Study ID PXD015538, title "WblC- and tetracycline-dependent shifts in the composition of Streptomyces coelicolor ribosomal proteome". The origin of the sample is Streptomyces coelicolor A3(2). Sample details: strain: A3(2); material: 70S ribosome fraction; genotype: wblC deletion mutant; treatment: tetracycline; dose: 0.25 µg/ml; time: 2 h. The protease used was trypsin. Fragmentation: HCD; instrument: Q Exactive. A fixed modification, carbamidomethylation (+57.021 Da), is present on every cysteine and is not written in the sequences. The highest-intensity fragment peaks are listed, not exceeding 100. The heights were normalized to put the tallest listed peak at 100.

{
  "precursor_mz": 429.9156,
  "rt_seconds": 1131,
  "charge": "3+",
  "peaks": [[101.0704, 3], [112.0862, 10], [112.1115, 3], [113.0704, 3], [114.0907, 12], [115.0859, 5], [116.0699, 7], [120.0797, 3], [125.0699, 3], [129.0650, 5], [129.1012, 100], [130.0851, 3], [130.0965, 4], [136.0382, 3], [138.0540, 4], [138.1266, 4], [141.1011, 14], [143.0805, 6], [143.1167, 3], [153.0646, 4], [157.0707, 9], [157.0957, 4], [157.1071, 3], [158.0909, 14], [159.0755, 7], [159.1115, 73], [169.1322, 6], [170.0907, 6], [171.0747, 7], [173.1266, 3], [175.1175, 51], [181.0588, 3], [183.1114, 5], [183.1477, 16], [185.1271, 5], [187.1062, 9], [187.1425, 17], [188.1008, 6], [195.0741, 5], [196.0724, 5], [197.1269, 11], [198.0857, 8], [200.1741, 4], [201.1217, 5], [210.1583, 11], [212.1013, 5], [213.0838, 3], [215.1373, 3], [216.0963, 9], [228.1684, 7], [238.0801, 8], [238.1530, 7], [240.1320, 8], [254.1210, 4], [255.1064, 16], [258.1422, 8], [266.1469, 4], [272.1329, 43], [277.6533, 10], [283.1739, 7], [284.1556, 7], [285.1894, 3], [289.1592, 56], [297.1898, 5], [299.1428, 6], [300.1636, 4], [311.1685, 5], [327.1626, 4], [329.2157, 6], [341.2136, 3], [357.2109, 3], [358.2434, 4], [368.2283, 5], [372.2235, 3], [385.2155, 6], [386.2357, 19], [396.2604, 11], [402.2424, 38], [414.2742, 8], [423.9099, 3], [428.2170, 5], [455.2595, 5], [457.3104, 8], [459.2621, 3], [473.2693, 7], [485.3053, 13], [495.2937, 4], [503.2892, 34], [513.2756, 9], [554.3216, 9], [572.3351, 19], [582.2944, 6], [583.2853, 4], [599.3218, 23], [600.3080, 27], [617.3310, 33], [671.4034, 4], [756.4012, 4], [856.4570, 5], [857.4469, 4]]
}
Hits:
* SVKVTGVNTINR | confident, 99%
Modifications: none
Formula: C54H98N18O18
Error: -4.4 ppm
Explained intensity: 68%
Source protein: Large ribosomal subunit protein uL23 (rplW, Q9L0D8)
Species: Streptomyces coelicolor
Specificity: one end was not made by the enzyme
Order not fixed by the main ion series: S1-V2, K3-G6
Peak labels:
imm. R-NH3	112.0862
int. GV-CO	129.1012
int. GV	157.0957
y1-H2O	157.1071
y1-NH3	158.0909
int. TG	159.0755
a2	159.1115
int. VT-CO	173.1266
y1	175.1175
int. VT-H2O	183.1114
b2	187.1062
int. TI-CO	187.1425
int. NT-CO	188.1008
int. TI-H2O	197.1269
int. NT-H2O	198.0857
int. VK-CO	200.1741
int. VT	201.1217
int. TI	215.1373
int. NT	216.0963
int. VK	228.1684
int. VTG-H2O	240.1320
int. VTG	258.1422
y2-NH3	272.1329
y2	289.1592
b3-H2O	297.1898
y5-H2O++	300.1636
int. KVT	329.2157
int. VTGV	357.2109
y3-NH3	385.2155
int. KVTG	386.2357
b4-H2O	396.2604
y3	402.2424
parent-H2O+++	423.9099
y4	503.2892
b6-H2O	554.3216
b6	572.3351
y5-H2O	599.3218
y5-NH3	600.3080
y5	617.3310
b7	671.4034
y8-H2O	856.4570
y8-NH3	857.4469